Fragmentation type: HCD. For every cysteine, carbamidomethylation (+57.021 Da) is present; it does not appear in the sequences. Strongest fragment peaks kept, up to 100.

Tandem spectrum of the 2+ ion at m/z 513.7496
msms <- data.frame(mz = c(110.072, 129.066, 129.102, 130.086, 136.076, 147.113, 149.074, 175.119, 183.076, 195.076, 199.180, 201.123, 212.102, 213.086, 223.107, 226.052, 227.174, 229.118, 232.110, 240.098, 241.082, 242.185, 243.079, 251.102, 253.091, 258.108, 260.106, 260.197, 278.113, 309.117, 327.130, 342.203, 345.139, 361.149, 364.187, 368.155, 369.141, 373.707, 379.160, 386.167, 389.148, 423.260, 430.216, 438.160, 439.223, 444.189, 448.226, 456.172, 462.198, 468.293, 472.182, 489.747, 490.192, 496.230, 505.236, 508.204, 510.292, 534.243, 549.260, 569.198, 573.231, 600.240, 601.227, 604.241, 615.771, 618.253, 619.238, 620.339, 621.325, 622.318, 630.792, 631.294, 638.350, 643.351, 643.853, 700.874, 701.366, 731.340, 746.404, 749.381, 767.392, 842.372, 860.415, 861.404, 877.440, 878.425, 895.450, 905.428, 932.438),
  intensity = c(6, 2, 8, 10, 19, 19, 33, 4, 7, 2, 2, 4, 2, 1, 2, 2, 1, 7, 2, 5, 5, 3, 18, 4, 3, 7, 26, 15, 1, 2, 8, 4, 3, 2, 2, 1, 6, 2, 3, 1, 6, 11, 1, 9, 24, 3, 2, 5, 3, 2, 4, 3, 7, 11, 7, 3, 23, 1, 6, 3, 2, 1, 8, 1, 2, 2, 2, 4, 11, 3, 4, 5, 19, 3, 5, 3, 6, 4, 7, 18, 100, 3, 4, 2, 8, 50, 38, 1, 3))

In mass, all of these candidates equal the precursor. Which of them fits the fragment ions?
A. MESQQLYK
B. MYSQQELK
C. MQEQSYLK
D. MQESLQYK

Choose C, MQEQSYLK. Ion matches (b and y): 5 for A, 4 for B, 11 for C and 7 for D.

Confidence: 99%
Peak identities:
m/z 129.102: y1-H2O
m/z 130.086: y1-NH3
m/z 136.076: Imm-Y
m/z 147.113: y1
m/z 223.107: int SY-CO
m/z 232.110: a2
m/z 240.098: int QE-H2O
m/z 242.185: y2-H2O
m/z 243.079: b2-NH3
m/z 251.102: int SY
m/z 258.108: int QE
m/z 260.106: b2
m/z 260.197: y2
m/z 327.130: int EQS-H2O
m/z 345.139: int EQS
m/z 361.149: int QSY-H2O
m/z 364.187: int SYL
m/z 368.155: int QEQ-H2O
m/z 379.160: int QSY
m/z 386.167: int QEQ
m/z 389.148: b3
m/z 423.260: y3
m/z 439.223: y7-H2O²⁺
m/z 448.226: y7²⁺
m/z 505.236: precursor-NH3²⁺
m/z 508.204: int EQSY
m/z 510.292: y4
m/z 604.241: b5
m/z 620.339: y5-H2O
m/z 621.325: y5-NH3
m/z 638.350: y5
m/z 749.381: y6-H2O
m/z 767.392: y6
m/z 877.440: y7-H2O
m/z 878.425: y7-NH3
m/z 895.450: y7